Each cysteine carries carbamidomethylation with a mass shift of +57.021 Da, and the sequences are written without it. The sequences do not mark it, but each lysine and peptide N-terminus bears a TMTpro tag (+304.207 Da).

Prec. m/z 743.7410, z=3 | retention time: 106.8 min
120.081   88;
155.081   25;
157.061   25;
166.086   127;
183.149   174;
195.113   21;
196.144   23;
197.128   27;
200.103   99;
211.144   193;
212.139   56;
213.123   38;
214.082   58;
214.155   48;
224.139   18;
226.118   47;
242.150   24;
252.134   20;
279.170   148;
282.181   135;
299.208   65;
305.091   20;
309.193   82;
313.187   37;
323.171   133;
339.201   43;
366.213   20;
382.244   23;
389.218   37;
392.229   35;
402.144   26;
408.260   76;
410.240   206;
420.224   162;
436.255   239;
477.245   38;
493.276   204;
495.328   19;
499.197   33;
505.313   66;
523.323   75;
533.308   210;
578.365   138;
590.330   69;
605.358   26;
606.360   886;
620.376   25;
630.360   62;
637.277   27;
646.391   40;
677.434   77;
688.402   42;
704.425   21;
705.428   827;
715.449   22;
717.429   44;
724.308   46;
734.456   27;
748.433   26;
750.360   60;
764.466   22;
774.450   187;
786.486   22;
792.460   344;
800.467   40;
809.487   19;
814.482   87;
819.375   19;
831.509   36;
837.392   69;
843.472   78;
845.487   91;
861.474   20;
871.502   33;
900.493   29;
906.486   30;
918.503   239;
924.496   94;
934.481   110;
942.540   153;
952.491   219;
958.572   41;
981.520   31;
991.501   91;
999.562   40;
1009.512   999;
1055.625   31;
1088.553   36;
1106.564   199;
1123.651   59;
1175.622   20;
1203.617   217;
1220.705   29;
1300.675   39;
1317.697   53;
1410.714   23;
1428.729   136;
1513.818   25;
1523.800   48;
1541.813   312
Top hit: MGLVSCGPPPQLPLAQIF
Probability correct: 99%
Modified residues: only the fixed ones | Chemical formula: C96[13C]7H166N22[15N]2O26S2 | Bond coverage: 14 of 17 | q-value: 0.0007 | Protein's organism: Rattus norvegicus | Measured neutral mass: 2228.201 Da | Peptide ends: one end was not made by the enzyme | Residues the ladder does not order: P13-Q16
Peak identities:
120.08,immonium F
155.08,int. GP
166.09,y1
183.15,int. LP-CO
195.11,int. PP
200.10,int. AQ
211.14,int. LP
214.16,int. QL-CO
226.12,int. PQ
242.15,int. QL
252.13,int. GPP
279.17,y2
282.18,int. PLA
305.09,int. SCG
313.19,int. LAQ
323.17,int. PPQ
339.20,int. PQL
389.22,y3-H2O
402.14,int. SCGP
408.26,a1
410.24,int. PLAQ
420.22,int. PPPQ
436.26,b1
493.28,b2
523.32,int. PLAQI
533.31,int. PPPQL
578.37,a3
606.36,b3
620.38,int. PQLPLA
630.36,int. PPPQLP
646.39,int. PPQLPL
677.43,a4
688.40,y6
705.43,b4
764.47,a5
774.45,b5-H2O
792.46,b5
924.50,a6
934.48,b6-H2O
952.49,b6
981.52,a7
991.50,b7-H2O
1009.51,b7
1088.55,b8-H2O
1106.56,b8
1123.65,y10
1175.62,a9
1203.62,b9
1220.71,y11
1300.68,b10
1410.71,b11-H2O
1428.73,b11
1513.82,a12
1523.80,b12-H2O
1541.81,b12

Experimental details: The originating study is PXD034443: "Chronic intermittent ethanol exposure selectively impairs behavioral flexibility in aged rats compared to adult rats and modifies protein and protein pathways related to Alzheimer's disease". The sample was obtained from Rattus norvegicus. The protein sample was treated with trypsin for digestion. What were the spectra measured on? Q Exactive HF.